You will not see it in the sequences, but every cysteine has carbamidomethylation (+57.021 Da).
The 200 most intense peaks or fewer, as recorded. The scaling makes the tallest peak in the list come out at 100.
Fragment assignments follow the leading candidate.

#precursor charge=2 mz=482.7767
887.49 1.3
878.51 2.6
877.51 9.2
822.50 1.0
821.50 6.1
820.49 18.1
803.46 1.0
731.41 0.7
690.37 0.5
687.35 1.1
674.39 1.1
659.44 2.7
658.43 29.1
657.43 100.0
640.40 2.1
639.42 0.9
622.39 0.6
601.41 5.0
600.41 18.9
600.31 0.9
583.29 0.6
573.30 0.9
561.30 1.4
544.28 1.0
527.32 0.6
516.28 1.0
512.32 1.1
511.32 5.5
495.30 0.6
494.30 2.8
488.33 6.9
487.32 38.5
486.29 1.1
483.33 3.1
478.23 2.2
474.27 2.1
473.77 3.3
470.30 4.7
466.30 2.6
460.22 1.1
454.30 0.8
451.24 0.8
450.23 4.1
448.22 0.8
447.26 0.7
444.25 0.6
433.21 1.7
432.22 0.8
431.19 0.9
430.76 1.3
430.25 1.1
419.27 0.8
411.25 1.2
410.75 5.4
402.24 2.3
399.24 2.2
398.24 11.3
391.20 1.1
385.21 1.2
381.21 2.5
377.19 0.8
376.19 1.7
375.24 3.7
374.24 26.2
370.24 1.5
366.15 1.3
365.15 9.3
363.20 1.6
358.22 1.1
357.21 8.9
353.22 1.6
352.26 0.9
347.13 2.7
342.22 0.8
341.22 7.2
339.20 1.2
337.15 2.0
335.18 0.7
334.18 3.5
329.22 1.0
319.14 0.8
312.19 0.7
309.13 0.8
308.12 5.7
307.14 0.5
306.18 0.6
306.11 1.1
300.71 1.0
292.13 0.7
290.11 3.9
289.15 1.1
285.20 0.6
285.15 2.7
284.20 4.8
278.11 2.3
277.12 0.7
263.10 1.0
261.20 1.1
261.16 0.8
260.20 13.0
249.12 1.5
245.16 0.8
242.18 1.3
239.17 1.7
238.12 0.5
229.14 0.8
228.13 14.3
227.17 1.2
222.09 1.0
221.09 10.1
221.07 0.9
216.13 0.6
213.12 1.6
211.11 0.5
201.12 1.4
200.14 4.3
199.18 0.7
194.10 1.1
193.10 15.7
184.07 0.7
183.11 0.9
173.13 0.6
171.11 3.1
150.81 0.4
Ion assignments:
  260.20 y2
  374.24 y3
  487.32 y4
  600.41 y5
  300.71 y5^2
  657.43 y6
  329.22 y6^2
  820.49 y7
  410.75 y7^2
  877.51 y8
  308.12 b3
  365.15 b4
  478.23 b5
  242.18 y2-18
  357.21 y3-17
  470.30 y4-17
  640.40 y6-17
  803.46 y7-17
  402.24 y7-17^2
  290.11 b3-18
  347.13 b4-18
  460.22 b5-18
  573.30 b6-18
  687.35 b7-18
  337.15 a4
  450.23 a5
  473.77 parent-18^2
  171.11 int GI
  193.10 int GY-28
  199.18 int II-28
  200.14 int IN-28
  221.09 int GY
  227.17 int II
  228.13 int IN
  278.11 int GYG
  284.20 int GII
  334.18 int YGI
  341.22 int IIN
  391.20 int GYGI
  398.24 int GIIN
  447.26 int YGII
  454.30 int IINL
  194.10 int GY-28 M+1
  222.09 int GY M+1
  229.14 int IN M+1
  261.20 y2 M+1
  285.20 int GII M+1
  309.13 b3 M+1
  335.18 int YGI M+1
  342.22 int IIN M+1
  358.22 y3-17 M+1
  366.15 b4 M+1
  375.24 y3 M+1
  399.24 int GIIN M+1
  411.25 y7^2 M+1
  451.24 a5 M+1
  474.27 parent-18^2 M+1
  488.33 y4 M+1
  601.41 y5 M+1
  658.43 y6 M+1
  659.44 y6 M+2
  821.50 y7 M+1
  822.50 y7 M+2
  878.51 y8 M+1
First choice: SGYGIINLK 99%
Formula: C44H73N11O13
Monoisotopic mass: 963.5389 Da
Explained intensity: 86%
From protein: Outer membrane protein c (oprC, O66812)
Position in protein: 618-626
Species: Aquifex aeolicus
Precursor neutral mass: 963.539 Da
Specificity: one end was not made by the enzyme
Order not fixed by the main ion series: L8-K9

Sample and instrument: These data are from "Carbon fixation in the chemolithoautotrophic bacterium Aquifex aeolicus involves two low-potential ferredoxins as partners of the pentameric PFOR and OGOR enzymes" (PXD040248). The sample analysed here came from Aquifex aeolicus. Experimental condition: strain: VF5; material: cells; medium: SME mineral medium with thiosulfate under H2/CO2; time: late exponential phase; extract: total protein extract (5% SDS), S-Trap digestion. Peptides were generated by digestion with trypsin. Spectra were recorded on Q Exactive using HCD fragmentation.